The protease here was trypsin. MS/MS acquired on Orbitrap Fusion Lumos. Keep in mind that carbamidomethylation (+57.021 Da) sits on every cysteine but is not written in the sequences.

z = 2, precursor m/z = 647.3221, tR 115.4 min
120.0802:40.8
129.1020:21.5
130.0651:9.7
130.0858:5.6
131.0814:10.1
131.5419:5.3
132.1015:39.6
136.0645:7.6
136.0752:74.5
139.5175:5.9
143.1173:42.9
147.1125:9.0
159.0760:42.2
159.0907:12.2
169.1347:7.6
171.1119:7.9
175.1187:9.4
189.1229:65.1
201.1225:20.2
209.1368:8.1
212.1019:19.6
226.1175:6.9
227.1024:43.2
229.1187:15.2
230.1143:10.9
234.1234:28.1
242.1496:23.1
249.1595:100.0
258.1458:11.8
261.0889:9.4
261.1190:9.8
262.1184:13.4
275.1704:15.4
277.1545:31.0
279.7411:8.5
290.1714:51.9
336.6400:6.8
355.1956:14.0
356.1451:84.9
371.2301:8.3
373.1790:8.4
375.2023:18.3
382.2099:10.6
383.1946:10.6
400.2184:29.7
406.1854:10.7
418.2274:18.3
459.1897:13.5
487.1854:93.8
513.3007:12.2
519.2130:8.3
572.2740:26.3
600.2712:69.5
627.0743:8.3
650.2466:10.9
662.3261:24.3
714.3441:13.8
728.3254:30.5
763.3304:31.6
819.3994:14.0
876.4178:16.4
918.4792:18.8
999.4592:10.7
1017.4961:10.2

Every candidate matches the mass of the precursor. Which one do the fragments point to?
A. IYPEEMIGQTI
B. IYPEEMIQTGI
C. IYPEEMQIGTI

IYPEEMIQTGI, labeled B. Counting the matched b and y ions gives 6 for A, 8 for B and 5 for C.

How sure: high
Labelled peaks:
y1: 132.1015
Imm-Y: 136.0752
y2-H2O: 171.1119
y2: 189.1229
a2: 249.1595
b2: 277.1545
y3: 290.1714
internal PEE: 356.1451
y4-H2O: 400.2184
y4: 418.2274
internal PEEM: 487.1854
y5-H2O: 513.3007
internal PEEMI: 600.2712
internal PEEMIQ: 728.3254
b6: 763.3304
b7: 876.4178
y9: 1017.4961